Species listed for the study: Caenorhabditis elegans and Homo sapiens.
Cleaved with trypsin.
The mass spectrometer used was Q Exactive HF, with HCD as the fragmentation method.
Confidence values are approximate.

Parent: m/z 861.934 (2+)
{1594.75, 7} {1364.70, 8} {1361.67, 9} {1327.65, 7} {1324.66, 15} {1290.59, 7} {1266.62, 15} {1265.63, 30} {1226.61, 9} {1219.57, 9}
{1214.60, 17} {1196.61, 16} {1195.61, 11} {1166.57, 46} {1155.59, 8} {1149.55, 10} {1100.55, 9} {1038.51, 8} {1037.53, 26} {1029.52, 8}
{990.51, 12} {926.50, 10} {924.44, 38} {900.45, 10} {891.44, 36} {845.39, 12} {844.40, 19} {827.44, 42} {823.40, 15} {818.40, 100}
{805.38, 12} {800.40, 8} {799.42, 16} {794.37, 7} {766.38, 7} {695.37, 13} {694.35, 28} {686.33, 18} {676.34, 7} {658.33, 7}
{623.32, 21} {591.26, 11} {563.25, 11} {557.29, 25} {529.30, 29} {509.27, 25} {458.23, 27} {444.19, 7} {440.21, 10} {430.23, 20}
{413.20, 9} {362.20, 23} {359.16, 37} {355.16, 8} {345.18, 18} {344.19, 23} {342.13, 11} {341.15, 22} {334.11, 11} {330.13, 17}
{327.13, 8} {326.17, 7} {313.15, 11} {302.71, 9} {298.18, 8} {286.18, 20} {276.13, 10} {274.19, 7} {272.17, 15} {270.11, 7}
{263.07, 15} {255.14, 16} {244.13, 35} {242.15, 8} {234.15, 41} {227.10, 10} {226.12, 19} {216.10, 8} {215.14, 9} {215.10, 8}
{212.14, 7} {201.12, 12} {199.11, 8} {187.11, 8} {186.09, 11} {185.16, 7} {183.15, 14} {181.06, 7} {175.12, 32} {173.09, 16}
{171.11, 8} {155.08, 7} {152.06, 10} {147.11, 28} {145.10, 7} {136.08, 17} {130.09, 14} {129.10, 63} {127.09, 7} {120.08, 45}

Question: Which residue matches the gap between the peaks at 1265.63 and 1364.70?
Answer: The gap is 99.07, which matches valine (V), residue mass 99.07.

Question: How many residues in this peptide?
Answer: The peptide has 15 residues.

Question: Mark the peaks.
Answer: 147.11 -> y1; 234.15 -> y2; 362.20 -> y3; 509.27 -> y4; 623.32 -> y5; 694.35 -> y6; 823.40 -> y7; 924.44 -> y8; 1037.53 -> y9; 1166.57 -> y10; 1265.63 -> y11; 1364.70 -> y12; 1594.75 -> y14; 244.13 -> b2; 359.16 -> b3; 458.23 -> b4; 557.29 -> b5; 686.33 -> b6; 799.42 -> b7; 900.45 -> b8; 1029.52 -> b9; 1100.55 -> b10; 1214.60 -> b11; 1361.67 -> b12; 129.10 -> y1-H2O; 130.09 -> y1-NH3; 344.19 -> y3-H2O; 345.18 -> y3-NH3; 676.34 -> y6-H2O; 805.38 -> y7-H2O; 1149.55 -> y10-NH3; 226.12 -> b2-H2O; 227.10 -> b2-NH3; 341.15 -> b3-H2O; 342.13 -> b3-NH3; 440.21 -> b4-H2O; 430.23 -> a4; 529.30 -> a5; 186.09 -> internal-AN; 187.11 -> internal-DV-CO; 215.10 -> internal-DV; 215.14 -> internal-LT; 216.10 -> internal-QS; 276.13 -> internal-FQ; 330.13 -> internal-DDV; 120.08 -> F immonium

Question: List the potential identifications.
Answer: KDDVVELTEANFQSK - very strong, 99%

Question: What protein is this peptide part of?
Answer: Protein disulfide-isomerase A6 homolog (pdi-6, Q11067, Caenorhabditis elegans), residues 23 to 37.

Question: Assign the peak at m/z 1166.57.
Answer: m/z 1166.57 is labelled y10, which refers to the last 10 residues (ELTEANFQSK), charge 1+.

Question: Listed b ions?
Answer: b2, b3, b4, b5, b6, b7, b8, b9, b10, b11 and b12.

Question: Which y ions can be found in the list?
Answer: y1, y2, y3, y4, y5, y6, y7, y8, y9, y10, y11, y12 and y14.